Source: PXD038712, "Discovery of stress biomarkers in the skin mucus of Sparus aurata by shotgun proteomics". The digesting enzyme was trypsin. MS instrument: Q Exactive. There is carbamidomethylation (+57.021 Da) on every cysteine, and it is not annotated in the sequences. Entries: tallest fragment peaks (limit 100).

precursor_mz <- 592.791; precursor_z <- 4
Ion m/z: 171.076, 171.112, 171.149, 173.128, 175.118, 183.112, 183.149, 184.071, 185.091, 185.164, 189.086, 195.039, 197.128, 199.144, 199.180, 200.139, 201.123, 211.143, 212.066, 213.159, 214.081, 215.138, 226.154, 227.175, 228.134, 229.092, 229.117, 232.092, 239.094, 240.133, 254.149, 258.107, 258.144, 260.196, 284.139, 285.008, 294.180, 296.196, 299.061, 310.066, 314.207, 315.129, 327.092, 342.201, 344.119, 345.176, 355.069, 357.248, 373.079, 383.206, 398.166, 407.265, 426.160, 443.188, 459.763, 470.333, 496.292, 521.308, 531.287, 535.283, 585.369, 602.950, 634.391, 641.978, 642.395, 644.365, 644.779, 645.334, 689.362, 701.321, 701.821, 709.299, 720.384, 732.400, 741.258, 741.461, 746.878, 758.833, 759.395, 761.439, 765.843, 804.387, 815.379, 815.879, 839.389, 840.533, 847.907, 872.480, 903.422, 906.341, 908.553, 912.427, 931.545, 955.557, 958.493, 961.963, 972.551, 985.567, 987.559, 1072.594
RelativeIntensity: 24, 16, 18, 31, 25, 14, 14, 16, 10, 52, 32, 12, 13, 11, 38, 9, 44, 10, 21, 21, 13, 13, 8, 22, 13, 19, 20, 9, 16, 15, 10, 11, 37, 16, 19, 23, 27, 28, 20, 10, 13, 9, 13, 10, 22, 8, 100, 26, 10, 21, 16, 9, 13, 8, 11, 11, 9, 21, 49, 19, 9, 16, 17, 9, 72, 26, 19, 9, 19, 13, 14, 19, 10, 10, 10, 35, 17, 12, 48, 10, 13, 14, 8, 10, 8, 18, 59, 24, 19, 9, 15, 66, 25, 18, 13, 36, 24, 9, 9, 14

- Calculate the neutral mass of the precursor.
  2367.135 Da. Working: subtract the proton mass 1.00728 from the m/z, then multiply by 4.

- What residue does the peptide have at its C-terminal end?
  Lysine, i.e. K.

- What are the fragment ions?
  [(294.180, "y2 +FK"), (407.265, "y3 +L"), (521.308, "y4 +N"), (634.391, "y5 +I"), (459.763, "y7^2+ +FH"), (689.362, "y11^2+"), (746.878, "y12^2+ +D"), (804.387, "y13^2+ +D"), (847.907, "y14^2+ +S"), (912.427, "y15^2+ +E"), (961.963, "y16^2+ +V"), (189.086, "b2 +TS"), (839.389, "y14-NH3^2+"), (903.422, "y15-H2O^2+"), (171.076, "b2-H2O"), (258.107, "b3-H2O"), (315.129, "b4-H2O"), (214.081, "int SSG-H2O"), (232.092, "int SSG"), (240.133, "int SGL-H2O"), (258.144, "int SGL"), (342.201, "int LVE"), (345.176, "int SSGL")]

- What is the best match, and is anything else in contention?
  TSSGLVESDDTSRDFHINLFK
Confidence: 99%
Probable second peptide in the scan: ISLLDIPSATR (2+), giving y1 175.118, b2 201.123, b3 314.207, y5 531.287, y6 644.365, y7 759.395, y8 872.480, y9 985.567, y10 1072.594